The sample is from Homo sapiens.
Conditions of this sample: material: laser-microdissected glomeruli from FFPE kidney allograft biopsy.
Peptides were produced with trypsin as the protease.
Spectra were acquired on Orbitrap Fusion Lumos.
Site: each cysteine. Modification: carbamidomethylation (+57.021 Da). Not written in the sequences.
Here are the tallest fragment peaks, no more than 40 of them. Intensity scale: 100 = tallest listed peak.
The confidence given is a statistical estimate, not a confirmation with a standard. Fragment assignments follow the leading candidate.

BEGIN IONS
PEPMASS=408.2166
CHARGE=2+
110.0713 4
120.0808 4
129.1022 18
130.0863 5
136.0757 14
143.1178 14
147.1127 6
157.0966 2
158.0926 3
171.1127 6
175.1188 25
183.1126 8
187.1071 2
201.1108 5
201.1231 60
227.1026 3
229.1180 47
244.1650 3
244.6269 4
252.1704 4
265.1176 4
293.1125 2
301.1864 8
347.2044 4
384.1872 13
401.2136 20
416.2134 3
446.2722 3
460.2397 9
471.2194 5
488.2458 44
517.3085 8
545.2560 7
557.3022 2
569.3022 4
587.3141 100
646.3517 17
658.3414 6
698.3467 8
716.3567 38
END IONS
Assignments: 158.0926 -> y1-17; 175.1188 -> y1; 187.1071 -> VS internal; 201.1231 -> a2; 227.1026 -> PE internal; 229.1180 -> b2; 244.6269 -> y4^2; 384.1872 -> y3-17; 401.2136 -> y3; 471.2194 -> y4-17; 488.2458 -> y4; 569.3022 -> y5-18; 587.3141 -> y5; 698.3467 -> y6-18; 716.3567 -> y6
Candidate sequences:
* VQ(+0.98)VSPER (0.99)
Mods: deamidation on Q2; Backbone bonds with an ion: 5 of 6; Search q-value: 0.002; Measured neutral mass: 814.419 Da